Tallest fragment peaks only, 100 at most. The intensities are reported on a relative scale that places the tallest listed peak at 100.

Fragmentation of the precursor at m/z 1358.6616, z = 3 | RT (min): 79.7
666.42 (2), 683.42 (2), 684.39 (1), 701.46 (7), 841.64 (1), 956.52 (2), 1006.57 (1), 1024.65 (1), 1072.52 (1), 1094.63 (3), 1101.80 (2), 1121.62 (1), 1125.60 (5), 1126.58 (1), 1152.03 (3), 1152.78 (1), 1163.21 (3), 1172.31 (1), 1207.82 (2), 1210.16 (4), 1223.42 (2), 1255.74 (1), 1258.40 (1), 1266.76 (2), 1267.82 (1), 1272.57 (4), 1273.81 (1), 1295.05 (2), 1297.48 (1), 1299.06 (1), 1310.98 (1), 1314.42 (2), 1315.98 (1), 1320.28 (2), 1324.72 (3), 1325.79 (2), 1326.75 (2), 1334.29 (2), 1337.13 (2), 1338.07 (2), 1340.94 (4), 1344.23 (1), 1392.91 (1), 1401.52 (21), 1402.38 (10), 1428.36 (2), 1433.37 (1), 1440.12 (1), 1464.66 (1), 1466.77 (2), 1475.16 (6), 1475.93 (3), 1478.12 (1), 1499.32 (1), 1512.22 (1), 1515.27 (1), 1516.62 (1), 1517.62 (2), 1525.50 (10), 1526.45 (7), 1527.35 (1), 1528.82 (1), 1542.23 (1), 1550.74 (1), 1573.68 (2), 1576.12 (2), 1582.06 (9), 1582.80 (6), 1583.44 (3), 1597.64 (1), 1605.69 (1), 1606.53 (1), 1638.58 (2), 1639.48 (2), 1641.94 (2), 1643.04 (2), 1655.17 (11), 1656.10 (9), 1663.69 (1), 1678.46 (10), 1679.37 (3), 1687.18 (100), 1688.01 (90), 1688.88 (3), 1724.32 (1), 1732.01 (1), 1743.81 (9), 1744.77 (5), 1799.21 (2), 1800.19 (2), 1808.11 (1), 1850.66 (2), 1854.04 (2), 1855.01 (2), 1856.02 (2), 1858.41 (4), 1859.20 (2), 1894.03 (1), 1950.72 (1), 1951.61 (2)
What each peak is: no ion series assigned
Peptide call: unidentified
Observed mass: 4072.963 Da

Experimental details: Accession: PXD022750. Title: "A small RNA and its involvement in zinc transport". Material from Haloferax volcanii was analysed. Sample details: strain: H66; genotype: wild type; material: cells; extract: cytosolic fraction; medium: Hv-Ca medium with uracil; time: exponential phase (OD650 0.6-0.74). For digestion, trypsin was used. Note that the data were acquired on LTQ Orbitrap Velos with CID fragmentation. Fragment m/z values are accurate only to about 0.5.